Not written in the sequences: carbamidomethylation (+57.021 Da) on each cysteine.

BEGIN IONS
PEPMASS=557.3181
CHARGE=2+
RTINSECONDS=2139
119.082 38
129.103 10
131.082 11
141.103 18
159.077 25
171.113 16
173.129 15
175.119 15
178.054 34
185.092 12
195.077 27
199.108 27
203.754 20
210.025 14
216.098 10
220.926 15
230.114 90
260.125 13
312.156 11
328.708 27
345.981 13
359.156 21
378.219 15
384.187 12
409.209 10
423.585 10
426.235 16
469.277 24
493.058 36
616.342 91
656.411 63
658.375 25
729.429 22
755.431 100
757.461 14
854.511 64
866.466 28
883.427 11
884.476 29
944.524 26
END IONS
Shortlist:
1) SATPTPTVIAR: 99%
Modifications: none; Precursor error: +2.4 ppm; Explained intensity: 24%; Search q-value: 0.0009; Protein: Zinc finger protein 516 (ZNF516, Q92618); Organism: Homo sapiens; Residues the ladder does not order: S1-A2, P6-A10
Ions assigned: a2 = 131.082, b2 = 159.077, y1 = 175.119, b3 = 260.125, y6(2+) = 328.708, y9-H2O(2+) = 469.277, y6 = 656.411, y7 = 757.461, y8 = 854.511
Likely also present: TQEPPVDLSK/2 at m/z 557.29, with b2 = 230.114, b3 = 359.156, y6 = 658.375, y7 = 755.431, y8 = 884.476

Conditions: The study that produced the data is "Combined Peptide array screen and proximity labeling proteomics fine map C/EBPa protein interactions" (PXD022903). The sample was obtained from Homo sapiens. Sample details: strain: NB4; material: cells; genotype: BirA* ligase only (control); extract: neutravidin pulldown of biotinylated proteins; method: BioID, label-free DDA, Q Exactive HF-X. Digested with trypsin. The experiment used HCD for fragmentation.